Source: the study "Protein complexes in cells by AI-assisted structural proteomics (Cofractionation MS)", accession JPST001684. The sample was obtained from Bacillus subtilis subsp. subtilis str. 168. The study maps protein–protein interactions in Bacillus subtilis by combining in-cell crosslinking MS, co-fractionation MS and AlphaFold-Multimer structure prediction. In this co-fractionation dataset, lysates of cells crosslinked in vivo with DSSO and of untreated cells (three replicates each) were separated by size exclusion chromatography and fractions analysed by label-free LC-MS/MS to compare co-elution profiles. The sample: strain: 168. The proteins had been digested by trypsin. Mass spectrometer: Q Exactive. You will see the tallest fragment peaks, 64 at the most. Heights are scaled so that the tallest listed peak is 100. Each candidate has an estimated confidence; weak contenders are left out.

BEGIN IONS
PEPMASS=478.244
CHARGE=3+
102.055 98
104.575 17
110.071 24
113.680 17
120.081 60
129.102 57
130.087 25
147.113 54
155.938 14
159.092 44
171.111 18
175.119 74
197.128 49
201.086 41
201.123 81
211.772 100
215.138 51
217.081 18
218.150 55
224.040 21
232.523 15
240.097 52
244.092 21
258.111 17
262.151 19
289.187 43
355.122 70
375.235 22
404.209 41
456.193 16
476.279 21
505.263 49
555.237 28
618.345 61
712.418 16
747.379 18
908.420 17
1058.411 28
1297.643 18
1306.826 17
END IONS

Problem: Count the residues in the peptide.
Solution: The peptide is 13 residues long.

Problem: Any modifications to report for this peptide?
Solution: No modifications to list.

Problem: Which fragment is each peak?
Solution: 147.113 is y1 +K, 218.150 is y2 +A, 289.187 is y3 +A, 404.209 is y4 +D, 505.263 is y5 +T, 618.345 is y6 +L, 747.379 is y7 +E, 258.111 is b2 +EQ, 129.102 is y1-H2O, 130.087 is y1-NH3, 201.123 is y2-NH3, 240.097 is b2-H2O, 355.122 is b3-H2O, 555.237 is b5-H2O, 102.055 is a1, 197.128 is int(LT-H2O), 215.138 is int(LT), 217.081 is int(TD), 244.092 is int(QD)

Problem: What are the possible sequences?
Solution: EQDLSIELTDAAK
Certainty: 0.99
Not ruled out: none